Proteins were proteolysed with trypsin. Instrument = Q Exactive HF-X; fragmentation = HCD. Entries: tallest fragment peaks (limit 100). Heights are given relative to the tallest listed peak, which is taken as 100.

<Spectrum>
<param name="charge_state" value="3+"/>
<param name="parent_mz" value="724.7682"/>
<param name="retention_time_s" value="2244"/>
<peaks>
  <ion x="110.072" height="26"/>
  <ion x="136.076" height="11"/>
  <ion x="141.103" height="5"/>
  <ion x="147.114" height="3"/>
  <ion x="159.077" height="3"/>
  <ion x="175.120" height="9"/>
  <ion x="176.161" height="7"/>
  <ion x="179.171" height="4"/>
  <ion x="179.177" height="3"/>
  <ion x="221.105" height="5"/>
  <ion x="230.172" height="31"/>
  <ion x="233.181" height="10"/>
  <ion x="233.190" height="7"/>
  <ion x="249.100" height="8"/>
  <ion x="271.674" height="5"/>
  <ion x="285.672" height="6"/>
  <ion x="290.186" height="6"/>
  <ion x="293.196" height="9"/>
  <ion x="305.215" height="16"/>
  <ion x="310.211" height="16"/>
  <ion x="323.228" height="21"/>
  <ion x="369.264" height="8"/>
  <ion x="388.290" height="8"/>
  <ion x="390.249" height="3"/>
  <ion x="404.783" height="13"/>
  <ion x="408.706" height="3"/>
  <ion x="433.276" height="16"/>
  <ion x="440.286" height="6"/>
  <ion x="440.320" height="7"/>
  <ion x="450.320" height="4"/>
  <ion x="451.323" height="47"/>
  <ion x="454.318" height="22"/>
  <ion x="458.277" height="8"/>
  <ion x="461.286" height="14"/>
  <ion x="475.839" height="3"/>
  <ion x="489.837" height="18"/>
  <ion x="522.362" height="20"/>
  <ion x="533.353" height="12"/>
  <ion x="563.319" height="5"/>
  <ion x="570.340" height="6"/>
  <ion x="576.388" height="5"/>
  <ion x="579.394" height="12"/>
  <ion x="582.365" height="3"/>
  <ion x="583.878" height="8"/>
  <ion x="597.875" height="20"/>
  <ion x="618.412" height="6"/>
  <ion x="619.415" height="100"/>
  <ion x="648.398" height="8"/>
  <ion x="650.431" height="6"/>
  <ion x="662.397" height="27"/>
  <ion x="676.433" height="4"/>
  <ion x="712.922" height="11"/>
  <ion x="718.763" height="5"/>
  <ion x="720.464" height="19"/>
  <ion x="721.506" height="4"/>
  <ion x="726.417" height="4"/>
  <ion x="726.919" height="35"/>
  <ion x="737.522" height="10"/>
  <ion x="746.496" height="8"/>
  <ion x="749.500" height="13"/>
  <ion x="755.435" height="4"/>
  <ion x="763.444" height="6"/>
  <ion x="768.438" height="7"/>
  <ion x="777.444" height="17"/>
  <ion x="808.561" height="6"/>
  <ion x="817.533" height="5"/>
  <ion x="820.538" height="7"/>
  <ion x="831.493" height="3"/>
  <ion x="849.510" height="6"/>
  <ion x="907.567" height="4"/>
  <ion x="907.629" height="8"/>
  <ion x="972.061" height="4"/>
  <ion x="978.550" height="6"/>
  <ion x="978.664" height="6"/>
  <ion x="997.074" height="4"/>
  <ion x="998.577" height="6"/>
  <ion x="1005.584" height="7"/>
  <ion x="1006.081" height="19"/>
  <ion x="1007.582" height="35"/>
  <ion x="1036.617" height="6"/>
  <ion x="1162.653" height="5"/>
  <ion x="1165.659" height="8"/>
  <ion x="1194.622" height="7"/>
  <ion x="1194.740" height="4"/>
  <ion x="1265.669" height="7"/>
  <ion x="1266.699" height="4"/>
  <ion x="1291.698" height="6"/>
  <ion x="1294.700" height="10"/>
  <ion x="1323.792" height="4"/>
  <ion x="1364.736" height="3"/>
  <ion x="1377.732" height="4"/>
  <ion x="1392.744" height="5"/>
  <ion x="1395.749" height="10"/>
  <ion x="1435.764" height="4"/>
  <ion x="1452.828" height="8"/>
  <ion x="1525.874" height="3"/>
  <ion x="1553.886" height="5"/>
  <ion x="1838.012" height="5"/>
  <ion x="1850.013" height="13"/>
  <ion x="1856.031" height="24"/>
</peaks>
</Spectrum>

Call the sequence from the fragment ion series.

A neutral mass of 2171.283 Da follows from the precursor at m/z 724.7682 with charge 3+.

y series, C-terminal end first, starting from the mass of water plus a proton (19.018):
y1 451.323: +432.305 = K(+304.21)
y2 522.362: +71.039 = A
y3 619.415: +97.053 = P
y4 720.464: +101.049 = T
y5 849.510: +129.046 = E
y6 978.550: +129.040 = E
y8 1194.622: +216.072 = tentatively D + T, or E + S, order unknown
y9 1265.669: +71.047 = A
y10 1364.736: +99.067 = V
y11 1435.764: +71.028 = A
Remainder from the last y ion to MH+: 736.53 = K(+304.21) with the terminal +304.21

Take a proton (1.007) as the start and read the b series from the N-terminus:
b1 737.522: +736.515 = K(+304.21) with the terminal +304.21
b2 808.561: +71.039 = A
b3 907.629: +99.068 = V
b4 978.664: +71.035 = A
b6 1194.740: +216.076 = tentatively C + L/I, or D + T, or E + S, order unknown
b7 1323.792: +129.052 = E
b8 1452.828: +129.036 = E
b9 1553.886: +101.058 = T
(MH+ - H2O) less the final b ion: 600.39 = a gap (residues unknown)

From these steps alone: (+304.21)-K(+304.21)AVA(216.076 Da)EETPAK(+304.21).

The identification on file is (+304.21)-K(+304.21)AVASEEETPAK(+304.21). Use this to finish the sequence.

216.076 = SE (calculated 216.075)
The peptide's calculated mass is 2171.262 Da.

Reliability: 0.99
Fragment annotation: y(1)+ (451.32) | y(2)+ (522.36) | y(3)+ (619.42) | y(3)++ (310.21) | y(4)+ (720.46) | y(5)+ (849.51) | y(6)+ (978.55) | y(8)+ (1194.62) | y(9)+ (1265.67) | y(10)+ (1364.74) | y(11)+ (1435.76) | b(1)+ (737.52) | b(1)++ (369.26) | b(2)+ (808.56) | b(2)++ (404.78) | b(3)+ (907.63) | b(3)++ (454.32) | b(4)+ (978.66) | b(4)++ (489.84) | b(5)++ (533.35) | b(6)+ (1194.74) | b(6)++ (597.88) | b(7)+ (1323.79) | b(7)++ (662.40) | b(8)+ (1452.83) | b(8)++ (726.92) | b(9)+ (1553.89) | b(9)++ (777.44) | y(5)-H2O+ (831.49) | b(9)-H2O++ (768.44) | a(9)+ (1525.87) | parent-H2O+++ (718.76) | internal-AS (159.08) | intact tag (305.22)